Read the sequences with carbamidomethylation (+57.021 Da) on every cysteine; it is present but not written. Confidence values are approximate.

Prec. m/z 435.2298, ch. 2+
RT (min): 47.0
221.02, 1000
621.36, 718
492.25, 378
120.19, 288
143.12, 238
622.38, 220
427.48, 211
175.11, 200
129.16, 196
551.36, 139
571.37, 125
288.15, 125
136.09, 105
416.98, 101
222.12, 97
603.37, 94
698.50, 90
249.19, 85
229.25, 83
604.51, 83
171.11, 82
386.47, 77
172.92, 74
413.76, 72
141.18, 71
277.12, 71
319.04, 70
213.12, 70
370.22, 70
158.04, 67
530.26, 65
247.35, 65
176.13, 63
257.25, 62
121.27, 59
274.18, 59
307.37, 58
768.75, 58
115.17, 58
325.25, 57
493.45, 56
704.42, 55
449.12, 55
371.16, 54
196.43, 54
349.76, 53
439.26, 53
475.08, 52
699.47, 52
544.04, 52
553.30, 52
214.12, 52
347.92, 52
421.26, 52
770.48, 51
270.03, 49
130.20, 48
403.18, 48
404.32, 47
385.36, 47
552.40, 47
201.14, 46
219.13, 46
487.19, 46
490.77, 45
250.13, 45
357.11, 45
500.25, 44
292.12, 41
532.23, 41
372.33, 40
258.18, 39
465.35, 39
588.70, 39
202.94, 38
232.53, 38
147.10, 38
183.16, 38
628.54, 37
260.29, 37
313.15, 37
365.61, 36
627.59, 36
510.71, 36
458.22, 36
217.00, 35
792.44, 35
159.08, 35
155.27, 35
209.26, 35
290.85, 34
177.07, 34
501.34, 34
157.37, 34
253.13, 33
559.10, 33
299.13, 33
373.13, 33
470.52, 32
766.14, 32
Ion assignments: 175.11 = y1 +R, 274.18 = y2 +V, 492.25 = y4 +AF, 621.36 = y5 +E, 249.19 = b2 +TF, 449.12 = b4 +EA, 603.37 = y5-H2O, 221.02 = a2, 120.19 = F immonium, 493.45 = y4 13C, 622.38 = y5 13C
ID: TFEAFVR
Estimated confidence: firm, 99%
PTMs: none | Theoretical neutral mass: 868.4443 Da | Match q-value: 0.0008 | Order not shown by the fragments: T1-F2

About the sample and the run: The specimen is from Methylorubrum extorquens PA1. Digestion was done with trypsin. Instrument = Orbitrap Fusion; fragmentation = HCD. Fragments were measured at unit resolution, so match them within 0.5 m/z.